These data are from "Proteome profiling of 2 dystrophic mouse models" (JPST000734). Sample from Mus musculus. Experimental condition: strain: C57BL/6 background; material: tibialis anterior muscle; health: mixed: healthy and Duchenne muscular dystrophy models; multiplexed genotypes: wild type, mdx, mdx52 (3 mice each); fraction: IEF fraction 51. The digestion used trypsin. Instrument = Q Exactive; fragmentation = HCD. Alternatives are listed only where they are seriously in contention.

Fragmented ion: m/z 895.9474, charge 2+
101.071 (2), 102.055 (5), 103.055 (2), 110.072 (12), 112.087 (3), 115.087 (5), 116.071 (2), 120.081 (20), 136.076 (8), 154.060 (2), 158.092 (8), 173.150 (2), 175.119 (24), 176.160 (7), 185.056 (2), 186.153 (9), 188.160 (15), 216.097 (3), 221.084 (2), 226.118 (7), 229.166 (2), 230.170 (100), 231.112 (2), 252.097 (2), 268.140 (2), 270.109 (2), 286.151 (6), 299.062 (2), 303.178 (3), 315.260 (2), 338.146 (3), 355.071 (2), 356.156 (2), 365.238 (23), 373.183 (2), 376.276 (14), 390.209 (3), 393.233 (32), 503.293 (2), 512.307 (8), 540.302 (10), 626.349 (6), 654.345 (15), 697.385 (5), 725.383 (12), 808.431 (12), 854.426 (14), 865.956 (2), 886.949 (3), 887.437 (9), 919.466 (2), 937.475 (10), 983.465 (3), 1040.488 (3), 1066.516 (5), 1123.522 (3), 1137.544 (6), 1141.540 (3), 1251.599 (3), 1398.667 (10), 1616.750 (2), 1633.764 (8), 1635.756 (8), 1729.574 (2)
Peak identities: y1 at 175.119, y2 at 303.178, y3 at 390.209, y4 at 503.293, y7 at 808.431, y8 at 937.475, y9 at 1066.516, y10 at 1137.544, y11 at 1251.599, y12 at 1398.667, b1 at 393.233, b2 at 540.302, b3 at 654.345, b4 at 725.383, b5 at 854.426, b6 at 983.465, b7 at 1040.488, b8 at 1141.540, y1-NH3 at 158.092, y2-NH3 at 286.151, y3-NH3 at 373.183, y8-H2O at 919.466, b8-H2O at 1123.522, a1 at 365.238, a2 at 512.307, a3 at 626.349, a4 at 697.385, p-H2O^2+ at 886.949, p-NH3^2+ at 887.437, internal-SQ at 216.097, imm. Q at 101.071, imm. E at 102.055, imm. R-NH3 at 112.087, imm. F at 120.081, imm. Y at 136.076, intact tag at 230.170
Best match: (tmt)-YFNAEEGTFLSQR
Assignment confidence: 0.99
Could also be: none
Modified residues: a TMT 6/10/11-plex tag on the N-terminus
Formula: C78[13C]4H120N19[15N]O25
Theoretical neutral mass: 1789.8838 Da
Error: -2.0 ppm
Share of listed intensity explained: 76%
Backbone bonds with an ion: 12 of 12
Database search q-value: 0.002
From protein: WD repeat-containing protein 74 (Wdr74, Q8VCG3)
Measured neutral mass: 1789.880 Da
Residues the ladder does not order: none